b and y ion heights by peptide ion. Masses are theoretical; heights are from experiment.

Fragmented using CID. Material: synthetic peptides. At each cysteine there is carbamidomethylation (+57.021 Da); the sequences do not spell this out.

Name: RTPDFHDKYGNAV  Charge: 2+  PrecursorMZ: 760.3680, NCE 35
701.829: 1000 <b12 2+>
470.236: 732 <b4>
869.390: 597 <b7>
1050.500: 503 <y9>
666.310: 342 <b11 2+>
651.346: 329 <y6>
997.485: 327 <b8>
580.778: 172 <b9 2+>
617.304: 163 <b5>
609.289: 112 <b10 2+>
1160.548: 85 <b9>
903.432: 84 <y8>
754.363: 83 <b6>
499.246: 81 <b8 2+>
1262.580: 60 <y11>
523.251: 60 <y5>
766.373: 35 <y7>
435.199: 35 <b7 2+>
452.220: 34 <y8 2+>
1217.570: 32 <b10>
1363.628: 27 <y12>
258.156: 24 <b2>
525.754: 24 <y9 2+>
682.318: 22 <y12 2+>
360.188: 11 <y4>
303.166: 10 <y3>
583.267: 9 <y10 2+>
1331.613: 6 <b11>
1165.527: 4 <y10>
355.209: 3 <b3>
1402.650: 1 <b12>

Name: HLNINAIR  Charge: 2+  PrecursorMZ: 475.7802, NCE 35
700.410: 1000 <y6>
251.150: 465 <b2>
813.494: 265 <y7>
586.367: 123 <y5>
776.441: 50 <b7>
175.119: 41 <y1>
365.193: 31 <b3>
663.357: 26 <b6>
359.240: 18 <y3>
407.251: 11 <y7 2+>
288.203: 11 <y2>
592.320: 10 <b5>
332.182: 4 <b6 2+>
296.664: 1 <b5 2+>
388.724: 1 <b7 2+>
473.283: 1 <y4>
478.277: 1 <b4>
293.687: 1 <y5 2+>

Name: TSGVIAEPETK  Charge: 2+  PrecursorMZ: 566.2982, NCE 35
787.420: 1000 <y7>
674.336: 814 <y6>
345.177: 371 <b4>
458.261: 352 <b5>
474.256: 300 <y4>
603.298: 288 <y5>
943.509: 190 <y9>
658.341: 169 <b7>
529.298: 151 <b6>
246.108: 66 <b3>
884.436: 43 <b9>
985.484: 43 <b10>
189.087: 40 <b2>
886.488: 33 <y8>
248.160: 30 <y2>
472.258: 25 <y9 2+>
394.213: 21 <y7 2+>
515.774: 8 <y10 2+>
377.203: 5 <y3>
443.748: 5 <y8 2+>
1030.542: 4 <y10>
755.393: 4 <b8>
302.153: 2 <y5 2+>
337.671: 1 <y6 2+>

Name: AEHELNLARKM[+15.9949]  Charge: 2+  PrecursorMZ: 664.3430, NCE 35
564.303: 1000 <y9 2+>
581.820: 458 <b10 2+>
861.497: 279 <y7>
748.413: 226 <y6>
467.188: 202 <b4>
580.273: 164 <b5>
521.286: 151 <y4>
634.370: 146 <y5>
1034.538: 142 <b9>
990.540: 140 <y8>
807.400: 101 <b7>
450.249: 98 <y3>
338.146: 93 <b3>
1162.633: 92 <b10>
878.437: 89 <b8>
694.315: 71 <b6>
517.773: 65 <b9 2+>
628.824: 59 <y10 2+>
294.148: 49 <y2>
495.774: 25 <y8 2+>
1127.599: 20 <y9>
431.252: 8 <y7 2+>
201.087: 3 <b2>
404.203: 3 <b7 2+>
317.689: 3 <y5 2+>
290.640: 1 <b5 2+>

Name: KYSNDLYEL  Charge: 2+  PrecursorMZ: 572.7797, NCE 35
1013.457: 1000 <b8>
884.415: 878 <b7>
721.352: 508 <b6>
507.232: 483 <b8 2+>
424.208: 211 <y3>
261.145: 182 <y2>
493.241: 106 <b4>
442.711: 105 <b7 2+>
608.267: 69 <b5>
537.292: 55 <y4>
853.394: 35 <y7>
292.166: 31 <b2>
766.362: 25 <y6>
379.198: 23 <b3>
652.319: 20 <y5>
361.179: 8 <b6 2+>
247.124: 8 <b4 2+>
1016.457: 7 <y8>
304.637: 1 <b5 2+>

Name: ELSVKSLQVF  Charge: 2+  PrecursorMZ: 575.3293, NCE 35
492.790: 1000 <b9 2+>
885.504: 781 <b8>
265.155: 653 <y2>
984.572: 483 <b9>
557.329: 473 <b5>
907.525: 444 <y8>
721.424: 430 <y6>
393.213: 396 <y3>
166.086: 201 <y1>
757.445: 162 <b7>
429.234: 142 <b4>
243.134: 141 <b2>
443.256: 129 <b8 2+>
820.493: 108 <y7>
593.329: 101 <y5>
454.266: 83 <y8 2+>
510.808: 70 <y9 2+>
330.166: 53 <b3>
506.297: 36 <y4>
644.361: 31 <b6>
361.216: 16 <y6 2+>
1020.609: 7 <y9>